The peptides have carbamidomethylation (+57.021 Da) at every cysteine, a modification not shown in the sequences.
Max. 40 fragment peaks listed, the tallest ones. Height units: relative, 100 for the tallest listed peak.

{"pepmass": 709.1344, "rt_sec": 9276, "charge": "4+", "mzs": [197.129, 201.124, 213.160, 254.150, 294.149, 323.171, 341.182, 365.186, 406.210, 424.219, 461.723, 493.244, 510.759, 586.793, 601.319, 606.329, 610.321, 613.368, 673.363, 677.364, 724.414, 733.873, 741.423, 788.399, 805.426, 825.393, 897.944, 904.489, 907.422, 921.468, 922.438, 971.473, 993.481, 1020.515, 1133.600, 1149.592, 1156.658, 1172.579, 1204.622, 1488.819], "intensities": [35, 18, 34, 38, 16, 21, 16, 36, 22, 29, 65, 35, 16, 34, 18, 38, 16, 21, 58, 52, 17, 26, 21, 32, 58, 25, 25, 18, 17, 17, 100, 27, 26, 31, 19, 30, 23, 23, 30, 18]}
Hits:
* VLNGLKETYNSLGVPVGSTVQAIQAM(ox)K | probable, 90%
Molecular formula: C124H209N33O40S
Calculated mass: 2832.5055 Da
Matched intensity: 46%
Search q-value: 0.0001
Precursor neutral mass: 2832.508 Da
Residues whose order the peaks leave open: V1-L2, N3-S11, L12-V14, P15-V16, G17-T19, M26-K27
Peak identities: 294.149 = y2, 365.186 = y3, 493.244 = y4, 606.329 = y5, 677.364 = y6, 805.426 = y7, 904.489 = y8, 1149.592 = y11, 673.363 = y13^2+, 213.160 = b2, 610.321 = b11^2+, 1488.819 = b14, 613.368 = y6-64, 741.423 = y7-64, 788.399 = y7-17, 601.319 = b11-18^2+, 254.150 = GVP internal, 341.182 = PVGS internal

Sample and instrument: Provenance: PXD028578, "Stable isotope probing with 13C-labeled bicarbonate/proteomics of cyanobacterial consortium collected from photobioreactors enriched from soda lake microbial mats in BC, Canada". Recorded for this sample: organism: cyanobacterial consortium (Candidatus Phormidium alkaliphilum with heterotrophic bacteria); material: cell pellet; treatment: 13C-bicarbonate (2% 13C); setting: stirred photobioreactor, 16:8 h light:dark. Proteolytic enzyme: trypsin. For these measurements the instrument was Q Exactive and fragmentation was done by HCD.